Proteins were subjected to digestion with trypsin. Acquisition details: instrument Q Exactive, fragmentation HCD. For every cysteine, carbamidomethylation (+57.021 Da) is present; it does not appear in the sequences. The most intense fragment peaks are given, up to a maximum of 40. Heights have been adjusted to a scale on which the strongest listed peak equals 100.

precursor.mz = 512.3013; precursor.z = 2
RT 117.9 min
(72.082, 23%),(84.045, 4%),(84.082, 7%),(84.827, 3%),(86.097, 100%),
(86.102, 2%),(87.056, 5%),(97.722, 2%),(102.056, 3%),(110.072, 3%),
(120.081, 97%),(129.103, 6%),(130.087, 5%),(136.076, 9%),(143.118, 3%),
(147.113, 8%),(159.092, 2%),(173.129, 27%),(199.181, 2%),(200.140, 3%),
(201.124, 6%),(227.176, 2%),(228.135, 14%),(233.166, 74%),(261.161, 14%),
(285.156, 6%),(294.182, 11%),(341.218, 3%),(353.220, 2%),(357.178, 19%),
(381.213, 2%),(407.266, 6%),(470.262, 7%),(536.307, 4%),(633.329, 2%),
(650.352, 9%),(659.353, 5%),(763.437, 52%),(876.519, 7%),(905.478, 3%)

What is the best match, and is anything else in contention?
FILNELFK
How sure: secure, 99%

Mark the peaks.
{"y1": 147.113, "y2": 294.182, "y3": 407.266, "y4": 536.307, "y5": 650.352, "y6": 763.437, "y7": 876.519, "b2": 261.161, "y1-H2O": 129.103, "y1-NH3": 130.087, "y5-NH3": 633.329, "a2": 233.166, "int(IL-CO)": 199.181, "int(LN-CO)": 200.140, "int(IL)": 227.176, "int(LN)": 228.135, "int(ILN)": 341.218, "int(LNE)": 357.178, "int(ILNE)": 470.262, "Imm-E-H2O": 84.045, "Imm-K-NH3": 84.082, "Imm-L/I": 86.097, "Imm-N": 87.056, "Imm-E": 102.056, "Imm-F": 120.081}

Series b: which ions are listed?
b2.